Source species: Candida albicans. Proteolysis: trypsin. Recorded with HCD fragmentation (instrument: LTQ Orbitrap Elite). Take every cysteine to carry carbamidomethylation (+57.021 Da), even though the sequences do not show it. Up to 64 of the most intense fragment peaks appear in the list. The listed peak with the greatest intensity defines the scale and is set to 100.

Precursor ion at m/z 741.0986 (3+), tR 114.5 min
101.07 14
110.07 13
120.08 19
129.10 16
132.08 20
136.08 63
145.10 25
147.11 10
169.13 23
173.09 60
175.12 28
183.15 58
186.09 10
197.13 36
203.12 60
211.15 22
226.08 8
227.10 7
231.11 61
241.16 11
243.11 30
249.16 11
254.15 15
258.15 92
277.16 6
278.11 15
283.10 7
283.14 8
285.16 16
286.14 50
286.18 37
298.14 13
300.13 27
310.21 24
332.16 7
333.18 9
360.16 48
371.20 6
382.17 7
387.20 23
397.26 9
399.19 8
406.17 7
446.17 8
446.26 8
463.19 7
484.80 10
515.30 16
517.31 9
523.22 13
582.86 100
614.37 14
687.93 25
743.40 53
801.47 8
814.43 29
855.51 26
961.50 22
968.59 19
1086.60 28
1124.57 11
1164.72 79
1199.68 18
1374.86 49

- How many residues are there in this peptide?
  Residue count: 20.

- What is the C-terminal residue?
  Arginine (R).

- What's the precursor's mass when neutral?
  Evaluating 3 × (m/z − 1.00728) gives 2220.274 Da.

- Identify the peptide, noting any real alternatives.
  TAIYNQGVPIPVIIQVKPDR (confident)

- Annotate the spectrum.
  {"y10^2": 582.86, "y10": 1164.72, "imm. Y": 136.08, "b2": 173.09, "internal PI-CO": 183.15, "y12": 1374.86, "b3": 286.18, "internal VP": 197.13, "internal NQ": 243.11, "y1": 175.12, "internal NQG": 300.13, "y7": 855.51, "y12^2": 687.93, "a2": 145.10, "internal VPI": 310.21, "internal VP-CO": 169.13, "y3": 387.20, "internal PI": 211.15, "y8": 968.59, "y4": 515.30, "internal QGV": 285.16, "internal GVP": 254.15, "internal YN": 278.11, "imm. Q": 101.07, "y5": 614.37, "internal IY-CO": 249.16, "y8^2": 484.80, "internal QG": 186.09, "internal YNQ": 406.17, "internal YNQG": 463.19, "internal IY": 277.16}

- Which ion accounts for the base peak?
  Ion y10^2 is the peak at m/z 582.86: the last 10 residues (PVIIQVKPDR), charge 2+.

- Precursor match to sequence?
  Theoretical m/z 741.0950; mass error +4.9 ppm.

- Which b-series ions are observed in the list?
  b2 and b3.

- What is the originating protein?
  Large ribosomal subunit protein uL11m (MRPL19, Q5AAS9), residues 45 to 64.